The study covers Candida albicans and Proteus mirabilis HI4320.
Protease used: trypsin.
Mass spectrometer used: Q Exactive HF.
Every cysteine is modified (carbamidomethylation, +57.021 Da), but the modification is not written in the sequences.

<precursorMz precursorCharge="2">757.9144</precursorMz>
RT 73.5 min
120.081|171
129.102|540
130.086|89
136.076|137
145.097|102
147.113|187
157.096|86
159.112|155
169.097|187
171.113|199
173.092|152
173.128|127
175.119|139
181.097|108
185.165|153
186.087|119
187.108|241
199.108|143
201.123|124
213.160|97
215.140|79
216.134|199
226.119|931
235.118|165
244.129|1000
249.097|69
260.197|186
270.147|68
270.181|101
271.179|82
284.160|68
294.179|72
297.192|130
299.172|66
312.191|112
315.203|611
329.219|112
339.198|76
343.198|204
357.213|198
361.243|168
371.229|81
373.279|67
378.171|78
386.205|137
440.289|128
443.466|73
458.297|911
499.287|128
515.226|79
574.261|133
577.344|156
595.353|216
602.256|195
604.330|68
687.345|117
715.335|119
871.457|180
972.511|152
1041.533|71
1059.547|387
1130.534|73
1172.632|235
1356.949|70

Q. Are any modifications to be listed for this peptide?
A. No, nothing to report.

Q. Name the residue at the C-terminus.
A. K (lysine).

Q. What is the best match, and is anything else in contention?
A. VSGVLSTFEHPTLK - 99%

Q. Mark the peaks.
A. 120.081 = Imm-F, 129.102 = y1-H2O, 130.086 = y1-NH3, 147.113 = y1, 157.096 = int(GV), 159.112 = a2, 169.097 = b2-H2O, 171.113 = int(PT-CO), 173.128 = int(LS-CO), 181.097 = int(PT-H2O), 185.165 = int(VL-CO), 187.108 = b2, 199.108 = int(PT), 201.123 = int(LS), 213.160 = int(VL), 215.140 = int(TL), 216.134 = a3, 226.119 = b3-H2O, 235.118 = int(HP), 244.129 = b3, 260.197 = y2, 270.181 = int(GVL), 294.179 = int(PTL-H2O), 312.191 = int(PTL), 315.203 = a4, 343.198 = b4, 357.213 = int(SGVL), 361.243 = y3, 440.289 = y4-H2O, 458.297 = y4, 515.226 = int(TFEH), 577.344 = y5-H2O, 595.353 = y5, 972.511 = y8, 1041.533 = y9-H2O, 1059.547 = y9, 1172.632 = y10